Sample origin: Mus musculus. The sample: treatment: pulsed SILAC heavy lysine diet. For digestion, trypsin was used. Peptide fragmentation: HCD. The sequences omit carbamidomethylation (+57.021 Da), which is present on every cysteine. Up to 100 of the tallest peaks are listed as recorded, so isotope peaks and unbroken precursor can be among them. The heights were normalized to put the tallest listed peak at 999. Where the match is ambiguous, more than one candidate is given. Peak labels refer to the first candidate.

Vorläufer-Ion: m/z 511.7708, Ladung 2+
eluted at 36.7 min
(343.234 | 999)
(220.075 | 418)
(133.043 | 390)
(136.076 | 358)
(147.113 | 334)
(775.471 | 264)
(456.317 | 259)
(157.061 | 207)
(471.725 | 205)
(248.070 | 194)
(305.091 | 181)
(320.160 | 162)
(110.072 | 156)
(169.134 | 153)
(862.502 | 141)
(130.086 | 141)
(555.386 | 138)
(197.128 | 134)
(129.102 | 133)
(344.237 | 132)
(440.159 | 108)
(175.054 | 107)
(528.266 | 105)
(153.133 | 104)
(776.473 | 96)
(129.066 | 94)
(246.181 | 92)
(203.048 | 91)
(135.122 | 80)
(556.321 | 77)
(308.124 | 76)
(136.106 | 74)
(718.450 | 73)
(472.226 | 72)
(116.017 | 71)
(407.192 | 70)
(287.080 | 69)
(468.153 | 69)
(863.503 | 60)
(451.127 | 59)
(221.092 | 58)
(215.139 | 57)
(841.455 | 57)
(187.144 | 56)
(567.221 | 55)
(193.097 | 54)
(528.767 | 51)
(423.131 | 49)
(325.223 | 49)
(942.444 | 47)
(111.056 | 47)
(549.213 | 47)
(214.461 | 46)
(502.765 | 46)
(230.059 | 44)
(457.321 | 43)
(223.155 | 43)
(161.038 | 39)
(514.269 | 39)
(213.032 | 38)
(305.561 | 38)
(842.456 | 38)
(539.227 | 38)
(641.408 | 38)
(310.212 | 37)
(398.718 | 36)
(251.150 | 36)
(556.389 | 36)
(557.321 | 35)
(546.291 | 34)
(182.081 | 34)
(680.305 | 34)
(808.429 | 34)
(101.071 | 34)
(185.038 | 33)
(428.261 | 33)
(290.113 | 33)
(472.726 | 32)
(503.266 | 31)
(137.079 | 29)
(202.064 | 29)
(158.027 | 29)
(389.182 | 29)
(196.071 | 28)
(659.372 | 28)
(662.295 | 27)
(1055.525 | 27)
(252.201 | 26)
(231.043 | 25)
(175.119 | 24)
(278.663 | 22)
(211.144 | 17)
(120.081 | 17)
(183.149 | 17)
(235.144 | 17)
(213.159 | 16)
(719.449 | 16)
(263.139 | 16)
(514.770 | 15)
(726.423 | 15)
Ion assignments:
y1: 147.113
y2: 246.181
y3: 343.234
y4: 456.317
y5: 555.386
y6: 718.450
y7: 775.471
y8: 862.502
b2: 248.070
b3: 305.091
b4: 468.153
b5: 567.221
b6: 680.305
y1-H2O: 129.102
y1-NH3: 130.086
y3-H2O: 325.223
b2-H2O: 230.059
b3-H2O: 287.080
b5-H2O: 549.213
b6-H2O: 662.295
a1: 133.043
a2: 220.075
a4: 440.159
a5: 539.227
p-H2O²⁺: 502.765
internal PV-CO: 169.134
internal LP-CO: 183.149
internal GY-CO: 193.097
internal PV: 197.128
internal LP: 211.144
internal VL: 213.159
internal GY: 221.092
internal YV-CO: 235.144
internal YV: 263.139
internal SGY-H2O: 290.113
internal SGY: 308.124
internal VLP: 310.212
internal GYV: 320.160
internal SGYV: 407.192
imm Y: 136.076
imm Y iso1: 137.079
y3 iso1: 344.237
y4 iso1: 457.321
p-H2O²⁺ iso1: 503.266
y5 iso1: 556.389
y6 iso1: 719.449
y7 iso1: 776.473
y8 iso1: 863.503
Possible peptides: {"CSGYVLPVK": 0.99}
Modified residues: only the fixed ones
Monoisotopic mass: 1021.5267 Da
Error: +0.4 ppm
Share of listed intensity explained: 68%
Bonds covered: 8 of 8
From protein: Cartilage intermediate layer protein 2 (Cilp2, D3Z7H8)
Position in protein: 451-459
Taxon: Mus musculus